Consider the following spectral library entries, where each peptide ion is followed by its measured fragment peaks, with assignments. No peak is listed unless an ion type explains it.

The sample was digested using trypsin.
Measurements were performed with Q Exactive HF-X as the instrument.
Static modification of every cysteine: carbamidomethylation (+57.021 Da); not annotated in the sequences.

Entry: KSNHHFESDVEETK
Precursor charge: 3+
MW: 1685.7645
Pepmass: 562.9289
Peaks
<peak mz="102.055" i="18"/> <imm(E)>
<peak mz="110.072" i="54"/> <imm(H)>
<peak mz="120.081" i="32"/> <imm(F)>
<peak mz="129.102" i="100"/> <y1-18>
<peak mz="130.086" i="27"/> <y1-17>
<peak mz="147.113" i="43"/> <y1>
<peak mz="230.150" i="11"/> <y2-18>
<peak mz="248.160" i="62"/> <y2>
<peak mz="249.124" i="7"/> <int. FE-28>
<peak mz="259.092" i="6"/> <int. EE>
<peak mz="277.118" i="10"/> <int. FE>
<peak mz="294.138" i="9"/> <b5-17^2>
<peak mz="302.652" i="11"/> <b5^2>
<peak mz="339.142" i="11"/> <int. SNH>
<peak mz="359.193" i="17"/> <y3-18>
<peak mz="367.671" i="6"/> <b6-17^2>
<peak mz="376.185" i="16"/> <b6^2>
<peak mz="377.202" i="8"/> <y3>
<peak mz="432.193" i="10"/> <b7-17^2>
<peak mz="440.707" i="12"/> <b7^2>
<peak mz="450.210" i="8"/> <b4-17>
<peak mz="467.236" i="18"/> <b4>
<peak mz="506.244" i="10"/> <y4>
<peak mz="533.225" i="23"/> <b9-17^2>
<peak mz="541.736" i="29"/> <b9^2>
<peak mz="556.926" i="7"/> <p-18^3>
<peak mz="557.254" i="32"/> <p-17^3>
<peak mz="582.760" i="10"/> <b10-17^2>
<peak mz="587.268" i="10"/> <b5-17>
<peak mz="591.273" i="8"/> <b10^2>
<peak mz="604.295" i="17"/> <b5>
<peak mz="605.310" i="21"/> <y5>
<peak mz="610.776" i="15"/> <y10^2>
<peak mz="655.792" i="14"/> <b11^2>
<peak mz="720.321" i="9"/> <b12^2>
<peak mz="770.830" i="8"/> <b13^2>
<peak mz="771.333" i="12"/> <y13-17^2>
<peak mz="779.840" i="22"/> <y13^2>
<peak mz="780.342" i="29"/> <y13^2 isotope>
<peak mz="807.372" i="35"/> <y7>
<peak mz="936.416" i="33"/> <y8>
<peak mz="1065.431" i="6"/> <b9-17>
<peak mz="1083.481" i="26"/> <y9>
<peak mz="1220.541" i="9"/> <y10>
<peak mz="1221.545" i="11"/> <y10 isotope>
P(correct): 0.99

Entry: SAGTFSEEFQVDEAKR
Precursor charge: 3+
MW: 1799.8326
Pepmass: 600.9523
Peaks
<peak mz="101.071" i="7"/> <imm(Q)>
<peak mz="102.055" i="6"/> <imm(E)>
<peak mz="120.081" i="63"/> <imm(F)>
<peak mz="131.081" i="100"/> <a2>
<peak mz="159.076" i="61"/> <b2>
<peak mz="173.092" i="4"/> <int. EA-28>
<peak mz="175.119" i="19"/> <y1>
<peak mz="183.076" i="3"/> <int. EA-18>
<peak mz="189.087" i="6"/> <int. SE-28>
<peak mz="199.071" i="3"/> <int. SE-18>
<peak mz="201.087" i="4"/> <int. EA>
<peak mz="207.113" i="8"/> <int. FS-28>
<peak mz="212.102" i="3"/> <int. AGT-18>
<peak mz="216.098" i="12"/> <b3>
<peak mz="217.082" i="12"/> <int. SE>
<peak mz="217.098" i="4"/> <int. FS-18>
<peak mz="221.128" i="9"/> <int. TF-28>
<peak mz="230.114" i="2"/> <int. AGT>
<peak mz="231.113" i="3"/> <int. TF-18>
<peak mz="235.107" i="7"/> <int. FS>
<peak mz="249.123" i="5"/> <int. TF>
<peak mz="259.092" i="5"/> <int. EE>
<peak mz="276.134" i="6"/> <int. FQ>
<peak mz="299.135" i="6"/> <b4-18>
<peak mz="303.214" i="4"/> <y2>
<peak mz="309.664" i="3"/> <y5^2>
<peak mz="317.145" i="5"/> <b4>
<peak mz="364.150" i="2"/> <int. FSE>
<peak mz="374.251" i="11"/> <y3>
<peak mz="414.222" i="3"/> <y7-18^2>
<peak mz="414.714" i="4"/> <y7-17^2>
<peak mz="446.203" i="3"/> <b5-18>
<peak mz="493.193" i="5"/> <int. FSEE>
<peak mz="496.762" i="7"/> <y8^2>
<peak mz="503.294" i="21"/> <y4>
<peak mz="552.277" i="4"/> <y9-18^2>
<peak mz="561.281" i="7"/> <y9^2>
<peak mz="616.799" i="4"/> <y10-18^2>
<peak mz="618.320" i="41"/> <y5>
<peak mz="625.803" i="8"/> <y10^2>
<peak mz="660.808" i="3"/> <y11-17^2>
<peak mz="669.320" i="24"/> <y11^2>
<peak mz="717.389" i="38"/> <y6>
<peak mz="733.852" i="3"/> <y12-18^2>
<peak mz="734.349" i="3"/> <y12-18^2 isotope>
<peak mz="742.855" i="12"/> <y12^2>
<peak mz="791.319" i="4"/> <b8-18>
<peak mz="812.882" i="5"/> <y14-18^2>
<peak mz="821.888" i="10"/> <y14^2>
<peak mz="827.438" i="4"/> <y7-18>
<peak mz="828.423" i="8"/> <y7-17>
<peak mz="845.447" i="30"/> <y7>
<peak mz="992.516" i="33"/> <y8>
<peak mz="1103.554" i="3"/> <y9-18>
<peak mz="1104.541" i="3"/> <y9-17>
<peak mz="1121.559" i="22"/> <y9>
<peak mz="1250.600" i="11"/> <y10>
<peak mz="1337.630" i="12"/> <y11>
P(correct): 0.99

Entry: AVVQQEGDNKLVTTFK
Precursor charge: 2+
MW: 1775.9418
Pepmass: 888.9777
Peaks
<peak mz="101.071" i="19"/> <imm(Q)>
<peak mz="120.081" i="20"/> <imm(F)>
<peak mz="129.102" i="43"/> <y1-18>
<peak mz="130.086" i="13"/> <y1-17>
<peak mz="143.118" i="42"/> <a2>
<peak mz="147.113" i="32"/> <y1>
<peak mz="171.113" i="100"/> <b2>
<peak mz="228.134" i="47"/> <int. VQ>
<peak mz="257.124" i="24"/> <int. QQ>
<peak mz="270.181" i="29"/> <b3>
<peak mz="294.181" i="48"/> <y2>
<peak mz="356.192" i="9"/> <int. VQQ>
<peak mz="395.229" i="25"/> <y3>
<peak mz="398.240" i="21"/> <b4>
<peak mz="485.235" i="12"/> <int. VQQE>
<peak mz="496.277" i="60"/> <y4>
<peak mz="526.300" i="12"/> <b5>
<peak mz="595.346" i="26"/> <y5>
<peak mz="681.849" i="15"/> <y12-17^2>
<peak mz="690.359" i="15"/> <y12^2>
<peak mz="708.429" i="17"/> <y6>
<peak mz="745.386" i="35"/> <y13-18^2>
<peak mz="745.881" i="61"/> <y13-17^2>
<peak mz="754.390" i="25"/> <y13^2>
<peak mz="803.926" i="72"/> <y14^2>
<peak mz="880.465" i="10"/> <p-17^2>
<peak mz="950.563" i="31"/> <y8>
<peak mz="1122.614" i="68"/> <y10>
<peak mz="1182.603" i="17"/> <b11>
<peak mz="1251.660" i="53"/> <y11>
<peak mz="1281.667" i="20"/> <b12>
<peak mz="1361.707" i="12"/> <y12-18>
<peak mz="1362.681" i="31"/> <y12-17>
<peak mz="1379.711" i="41"/> <y12>
<peak mz="1490.745" i="20"/> <y13-17>
<peak mz="1507.773" i="21"/> <y13>
P(correct): 0.99